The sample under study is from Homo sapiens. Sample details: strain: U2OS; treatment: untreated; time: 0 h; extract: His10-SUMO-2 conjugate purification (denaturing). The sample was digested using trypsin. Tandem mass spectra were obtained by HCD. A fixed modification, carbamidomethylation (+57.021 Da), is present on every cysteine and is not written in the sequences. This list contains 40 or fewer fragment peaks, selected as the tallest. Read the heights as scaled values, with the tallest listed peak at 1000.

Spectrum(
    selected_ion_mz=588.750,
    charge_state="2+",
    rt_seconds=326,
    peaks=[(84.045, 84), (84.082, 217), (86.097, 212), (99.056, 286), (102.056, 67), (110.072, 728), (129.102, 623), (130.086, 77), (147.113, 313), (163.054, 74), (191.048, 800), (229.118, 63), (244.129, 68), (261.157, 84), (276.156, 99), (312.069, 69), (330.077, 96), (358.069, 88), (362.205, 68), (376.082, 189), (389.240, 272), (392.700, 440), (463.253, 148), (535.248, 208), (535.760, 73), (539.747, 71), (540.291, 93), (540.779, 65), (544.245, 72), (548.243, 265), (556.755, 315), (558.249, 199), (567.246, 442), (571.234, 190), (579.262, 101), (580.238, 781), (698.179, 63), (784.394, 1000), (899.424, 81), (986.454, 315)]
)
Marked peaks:
84.082 immonium K-NH3
110.072 immonium H
129.102 y1-H2O
130.086 y1-NH3
147.113 y1
163.054 a1
191.048 b1
244.129 y2-NH3
261.157 y2
362.205 y3
392.700 y7^2+
463.253 y4
556.755 parent-CH4SO^2+
580.238 parent-NH3^2+
784.394 y7
899.424 y8
986.454 y9
Leading candidate: [+43.0058]-M[+15.9949]SDPSHTTNK (99%)
Monoisotopic mass: 1175.4877 Da
Source protein: Nucleosome-remodeling factor subunit BPTF (BPTF, Q12830)
Position in protein: 1276-1285
Measured neutral mass: 1175.485 Da
Residues whose order the peaks leave open: P4-H6